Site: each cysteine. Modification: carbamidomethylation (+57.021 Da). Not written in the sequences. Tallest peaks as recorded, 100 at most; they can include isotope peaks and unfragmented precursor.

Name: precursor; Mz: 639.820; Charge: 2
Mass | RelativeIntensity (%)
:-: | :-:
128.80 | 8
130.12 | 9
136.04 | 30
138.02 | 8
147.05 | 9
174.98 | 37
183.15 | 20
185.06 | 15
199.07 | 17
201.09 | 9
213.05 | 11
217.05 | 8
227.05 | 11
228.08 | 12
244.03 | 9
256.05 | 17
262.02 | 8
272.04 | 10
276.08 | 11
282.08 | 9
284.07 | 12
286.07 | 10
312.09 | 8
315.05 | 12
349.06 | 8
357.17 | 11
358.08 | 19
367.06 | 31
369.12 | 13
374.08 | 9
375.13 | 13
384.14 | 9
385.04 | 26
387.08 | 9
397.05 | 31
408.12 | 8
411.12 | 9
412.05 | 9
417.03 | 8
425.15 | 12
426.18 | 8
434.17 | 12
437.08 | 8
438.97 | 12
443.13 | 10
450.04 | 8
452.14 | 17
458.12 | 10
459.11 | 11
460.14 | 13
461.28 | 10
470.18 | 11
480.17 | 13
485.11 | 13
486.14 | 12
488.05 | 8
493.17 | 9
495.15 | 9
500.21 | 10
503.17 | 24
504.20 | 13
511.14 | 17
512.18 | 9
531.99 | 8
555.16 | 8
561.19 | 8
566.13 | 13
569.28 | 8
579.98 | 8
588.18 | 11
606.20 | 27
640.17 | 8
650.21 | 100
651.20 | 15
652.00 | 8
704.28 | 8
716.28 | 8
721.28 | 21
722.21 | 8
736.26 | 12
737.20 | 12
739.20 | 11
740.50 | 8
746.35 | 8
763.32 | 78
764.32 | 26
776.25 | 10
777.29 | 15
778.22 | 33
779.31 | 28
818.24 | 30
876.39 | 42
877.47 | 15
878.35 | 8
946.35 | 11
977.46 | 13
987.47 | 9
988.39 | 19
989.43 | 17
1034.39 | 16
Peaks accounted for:
174.98,y1 +R
375.13,y3 +AE
503.17,y4 +Q
650.21,y5 +F
763.32,y6 +I
876.39,y7 +L
977.46,y8 +T
1034.39,y9 +G
776.25,b7
286.07,y2-18
358.08,y3-17
485.11,y4-18
746.35,y6-17
227.05,b2-18
284.07,b3-18
385.04,b4-18
217.05,a2
488.05,a5
651.20,y5 iso1
764.32,y6 iso1
877.47,y7 iso1
Candidate peptides:
  EDGTLIFQAER, 99%
Mods: none | Formula: C55H87N15O20 | Intensity explained: 34% | Protein: Uncharacterized protein (Tery_0383, Q119H3) | Residues: 101-111 | Taxon: Trichodesmium erythraeum

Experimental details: The biological source of the sample is Trichodesmium erythraeum IMS101. Peptides were generated by digestion with trypsin. What were the spectra measured on? Orbitrap Fusion. Fragment masses are of low resolution, good to about 0.5 m/z.